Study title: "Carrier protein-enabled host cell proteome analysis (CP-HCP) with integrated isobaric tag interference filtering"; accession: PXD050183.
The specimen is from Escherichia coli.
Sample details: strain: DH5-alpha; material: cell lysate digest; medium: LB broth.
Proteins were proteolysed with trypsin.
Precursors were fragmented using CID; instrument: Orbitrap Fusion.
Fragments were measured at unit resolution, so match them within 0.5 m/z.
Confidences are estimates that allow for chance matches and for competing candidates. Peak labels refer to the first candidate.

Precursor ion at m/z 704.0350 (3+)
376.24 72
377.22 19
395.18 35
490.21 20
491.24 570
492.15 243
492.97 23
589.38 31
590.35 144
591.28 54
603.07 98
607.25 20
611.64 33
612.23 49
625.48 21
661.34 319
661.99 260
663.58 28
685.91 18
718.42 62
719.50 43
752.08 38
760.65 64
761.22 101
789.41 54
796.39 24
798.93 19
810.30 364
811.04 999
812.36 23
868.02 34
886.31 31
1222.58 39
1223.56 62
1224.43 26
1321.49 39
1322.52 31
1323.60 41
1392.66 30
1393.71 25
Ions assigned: 376.24 y1, 491.24 y2, 590.35 y3, 718.42 y4, 789.41 y5, 395.18 y5++, 1222.58 b10, 1321.49 b11, 661.34 b11++, 1392.66 b12, 761.22 b13++, 810.30 b14++, 868.02 b15++, 812.36 b7-H2O, 603.07 b10-H2O++, 377.22 y1 M+1, 492.15 y2 M+1, 591.28 y3 M+1, 1322.52 b11 M+1, 1393.71 b12 M+1
Possible sequences:
- LPTPEEYQTYVAQVDK(tmt) [probable, 90%]
PTMs: a TMT 6/10/11-plex tag on K16; Molecular formula: C93[13C]4H149N20[15N]O31; Precursor error: -0.1 ppm; Backbone bonds with an ion: 6 of 15